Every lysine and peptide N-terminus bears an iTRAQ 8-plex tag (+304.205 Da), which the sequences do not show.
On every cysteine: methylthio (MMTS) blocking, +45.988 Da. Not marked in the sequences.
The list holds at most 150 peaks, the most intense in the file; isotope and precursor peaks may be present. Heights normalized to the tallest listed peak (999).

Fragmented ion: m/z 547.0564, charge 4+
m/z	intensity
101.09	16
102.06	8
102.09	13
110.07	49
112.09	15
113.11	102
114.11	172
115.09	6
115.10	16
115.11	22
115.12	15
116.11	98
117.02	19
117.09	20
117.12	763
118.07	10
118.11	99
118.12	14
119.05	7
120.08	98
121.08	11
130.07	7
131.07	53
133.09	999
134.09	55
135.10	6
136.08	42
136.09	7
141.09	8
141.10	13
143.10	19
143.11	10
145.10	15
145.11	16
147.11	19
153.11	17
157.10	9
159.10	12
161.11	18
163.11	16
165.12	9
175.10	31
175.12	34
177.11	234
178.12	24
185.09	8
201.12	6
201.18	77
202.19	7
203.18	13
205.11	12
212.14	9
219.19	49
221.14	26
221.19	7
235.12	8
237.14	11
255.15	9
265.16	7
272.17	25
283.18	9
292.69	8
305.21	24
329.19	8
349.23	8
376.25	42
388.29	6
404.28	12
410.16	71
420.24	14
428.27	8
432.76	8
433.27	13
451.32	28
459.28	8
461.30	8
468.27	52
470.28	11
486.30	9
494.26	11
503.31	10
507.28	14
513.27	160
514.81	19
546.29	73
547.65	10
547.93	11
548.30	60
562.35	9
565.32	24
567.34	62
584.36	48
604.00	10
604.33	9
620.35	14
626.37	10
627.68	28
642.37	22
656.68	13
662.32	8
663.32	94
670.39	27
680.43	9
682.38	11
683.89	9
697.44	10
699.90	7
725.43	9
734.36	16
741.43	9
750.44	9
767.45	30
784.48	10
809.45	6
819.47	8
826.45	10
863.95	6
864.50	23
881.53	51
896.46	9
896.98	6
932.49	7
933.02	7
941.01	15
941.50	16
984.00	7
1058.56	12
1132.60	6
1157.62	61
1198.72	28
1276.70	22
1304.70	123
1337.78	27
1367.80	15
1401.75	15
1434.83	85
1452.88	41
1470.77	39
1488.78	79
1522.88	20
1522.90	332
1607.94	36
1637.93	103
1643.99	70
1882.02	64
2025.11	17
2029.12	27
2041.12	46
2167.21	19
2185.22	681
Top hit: AGDDAPRAVFPSIVGRPR (confidence 0.99)
Modified residues: only the fixed ones
Molecular formula: C89[13C]7H157N30[15N]O27
Theoretical neutral mass: 2184.2070 Da
Error: -4.8 ppm
Fragment assignments: y1 at 175.12, y2 at 272.17, y5 at 584.36, y5^2 at 292.69, y6 at 697.44, y6^2 at 349.23, y7 at 784.48, y8 at 881.53, y9^2 at 514.81, y11 at 1198.72, y14 at 1522.90, y15 at 1637.93, y15^2 at 819.47, y17^3 at 604.00, b1 at 376.25, b2 at 433.27, b4 at 663.32, b5 at 734.36, b7^2 at 494.26, b8 at 1058.56, b9 at 1157.62, b10 at 1304.70, b11 at 1401.75, b12 at 1488.78, y2-17 at 255.15, y4-17 at 468.27, y5-17 at 567.34, y6-17 at 680.43, y7-17 at 767.45, y8-17 at 864.50, y8-17^2 at 432.76, y12-17 at 1337.78, y13-17 at 1434.83, y17-17^2 at 896.98, b12-18 at 1470.77, a10 at 1276.70, prec at 2185.22, Imm-R-17 at 112.09, whole tag at 305.21, reporter at 113.11, reporter at 114.11, reporter at 115.11, reporter at 115.12, reporter at 116.11, reporter at 117.12, reporter at 118.11, reporter at 118.12, y17^3 M+1 at 604.33

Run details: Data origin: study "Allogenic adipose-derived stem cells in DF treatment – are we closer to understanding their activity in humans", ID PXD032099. Organism(s): Homo sapiens. Wound scrapings lysed, sonicated, methanol/chloroform precipitated, LysC/trypsin digested, iTRAQ 8-plex labelled in three sets, high-pH prefractionated, nanoUPLC reversed-phase LC-MS/MS on Q Exactive Orbitrap (HCD); MaxQuant search. Proteins were proteolysed with trypsin. Tandem mass spectra were obtained on Q Exactive. Fragment m/z values are singly charged equivalents where a charge could be assigned, and as recorded otherwise.